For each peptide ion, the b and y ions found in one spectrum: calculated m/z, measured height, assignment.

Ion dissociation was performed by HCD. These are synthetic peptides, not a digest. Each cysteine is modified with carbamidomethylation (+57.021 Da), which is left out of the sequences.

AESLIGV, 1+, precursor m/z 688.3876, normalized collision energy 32
-----
(118.0863, 2) <y1+>
(175.1077, 5) <y2+>
(201.0870, 43) <b2+>
(288.1190, 100) <b3+>
(288.1918, 20) <y3+>
(401.2031, 56) <b4+>
(514.2871, 8) <b5+>
(571.3086, 3) <b6+>
-----

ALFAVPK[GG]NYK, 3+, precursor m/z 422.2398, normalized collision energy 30
-----
(147.1128, 5) <y1+>
(185.1284, 22) <b2+>
(310.1761, 3) <y2+>
(332.1969, 15) <b3+>
(382.2085, 69) <y5++>
(403.2340, 8) <b4+>
(424.2191, 11) <y3+>
(431.7427, 12) <y6++>
(540.7955, 1) <y8++>
(666.3569, 9) <y4+>
(763.4097, 100) <y5+>
(862.4781, 13) <y6+>
(933.5153, 6) <y7+>
-----

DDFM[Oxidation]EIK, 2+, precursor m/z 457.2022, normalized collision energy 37
-----
(147.1128, 100) <y1+>
(231.0612, 38) <b2+>
(260.1969, 78) <y2+>
(342.1753, 5) <y5++>
(378.1296, 16) <b3+>
(389.2395, 26) <y3+>
(525.1650, 4) <b4+>
(536.2748, 52) <y4+>
(683.3433, 26) <y5+>
(798.3702, 4) <y6+>
-----

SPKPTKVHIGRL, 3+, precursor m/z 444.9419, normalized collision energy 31
-----
(132.1019, 5) <y1+>
(157.0972, 26) <b3++>
(185.0921, 14) <b2+>
(298.1874, 28) <y5++>
(313.1870, 6) <b3+>
(320.1949, 2) <b6++>
(345.2245, 20) <y3+>
(347.7216, 7) <y6++>
(411.7690, 8) <y7++>
(438.2585, 5) <b8++>
(458.3085, 35) <y4+>
(462.2929, 8) <y8++>
(494.8005, 4) <b9++>
(510.8193, 100) <y9++>
(574.8668, 21) <y10++>
(595.3674, 41) <y5+>
(623.3931, 2) <y11++>
(639.3824, 5) <b6+>
(694.4359, 17) <y6+>
(738.4509, 4) <b7+>
(822.5308, 8) <y7+>
(923.5785, 6) <y8+>
(1020.6313, 5) <y9+>
-----

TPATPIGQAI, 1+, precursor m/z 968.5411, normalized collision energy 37
-----
(132.1019, 8) <y1+>
(199.1077, 48) <b2+>
(203.1390, 11) <y2+>
(270.1448, 100) <b3+>
(331.1976, 6) <y3+>
(371.1925, 68) <b4+>
(388.2191, 4) <y4+>
(468.2453, 6) <b5+>
(581.3293, 11) <b6+>
(598.3559, 31) <y6+>
(699.4036, 5) <y7+>
-----

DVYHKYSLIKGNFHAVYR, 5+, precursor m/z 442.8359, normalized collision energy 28
-----
(175.1190, 32) <y1+>
(215.1026, 16) <b2+>
(323.1770, 20) <y5++>
(338.1823, 37) <y2+>
(364.5297, 6) <y9+++>
(396.7112, 12) <y6++>
(402.2244, 20) <y10+++>
(437.2507, 63) <y3+>
(468.9297, 26) <y12+++>
(482.2434, 72) <y8++>
(508.2878, 98) <y4+>
(523.2842, 40) <y13+++>
(546.2909, 100) <y9++>
(565.9825, 71) <y14+++>
(602.8329, 30) <y10++>
(611.6688, 21) <y15+++>
(645.3467, 11) <y5+>
(702.8909, 17) <y12++>
(784.4226, 12) <y13++>
(792.4152, 15) <y6+>
(963.4796, 12) <y8+>
-----

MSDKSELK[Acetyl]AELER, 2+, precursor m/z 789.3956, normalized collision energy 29
-----
(175.1190, 18) <y1+>
(219.0798, 6) <b2+>
(304.1616, 7) <y2+>
(334.1067, 10) <b3+>
(417.2456, 17) <y3+>
(462.2017, 16) <b4+>
(546.2882, 15) <y4+>
(549.2337, 14) <b5+>
(617.3253, 39) <y5+>
(622.8459, 33) <y10++>
(678.2763, 10) <b6+>
(680.3594, 22) <y11++>
(723.8754, 27) <y12++>
(787.4308, 45) <y6+>
(791.3604, 12) <b7+>
(900.5149, 40) <y7+>
(961.4659, 9) <b8+>
(1029.5575, 39) <y8+>
(1032.5031, 6) <b9+>
(1116.5895, 100) <y9+>
(1161.5457, 2) <b10+>
(1244.6844, 5) <y10+>
(1359.7114, 7) <y11+>
(1403.6722, 2) <b12+>
(1446.7434, 2) <y12+>
-----

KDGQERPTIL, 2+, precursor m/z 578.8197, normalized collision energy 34
-----
(132.1019, 12) <y1+>
(244.1292, 18) <b2+>
(245.1860, 8) <y2+>
(301.1506, 4) <b3+>
(357.6801, 2) <b6++>
(406.2065, 2) <b7++>
(429.2092, 2) <b4+>
(443.2864, 11) <y4+>
(456.7303, 25) <b8++>
(513.2723, 32) <b9++>
(558.2518, 3) <b5+>
(599.3875, 16) <y5+>
(714.3529, 10) <b6+>
(728.4301, 18) <y6+>
(856.4887, 7) <y7+>
(912.4534, 4) <b8+>
(913.5101, 81) <y8+>
(1025.5375, 3) <b9+>
(1028.5371, 100) <y9+>
-----

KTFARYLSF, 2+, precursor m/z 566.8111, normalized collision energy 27
-----
(166.0863, 19) <y1+>
(230.1499, 11) <b2+>
(253.1183, 27) <y2+>
(366.2024, 2) <y3+>
(377.2183, 2) <b3+>
(384.2136, 1) <b6++>
(440.7556, 22) <b7++>
(448.2554, 1) <b4+>
(452.2398, 1) <y7++>
(484.2716, 26) <b8++>
(604.3566, 3) <b5+>
(685.3668, 6) <y5+>
(756.4039, 18) <y6+>
(767.4199, 3) <b6+>
(880.5040, 15) <b7+>
(903.4723, 75) <y7+>
(967.5359, 5) <b8+>
(1004.5200, 100) <y8+>
-----

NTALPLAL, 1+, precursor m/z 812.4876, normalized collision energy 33
-----
(203.1390, 9) <y2+>
(216.0979, 86) <b2+>
(287.1350, 69) <b3+>
(316.2231, 6) <y3+>
(400.2191, 14) <b4+>
(413.2758, 100) <y4+>
(497.2718, 5) <b5+>
(526.3599, 8) <y5+>
-----

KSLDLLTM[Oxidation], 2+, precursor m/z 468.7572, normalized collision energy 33
-----
(166.0532, 100) <y1+>
(216.1343, 3) <b2+>
(267.1009, 85) <y2+>
(329.2183, 8) <b3+>
(380.1850, 5) <y3+>
(444.2453, 19) <b4+>
(557.3293, 28) <b5+>
(670.4134, 17) <b6+>
(771.4611, 6) <b7+>
-----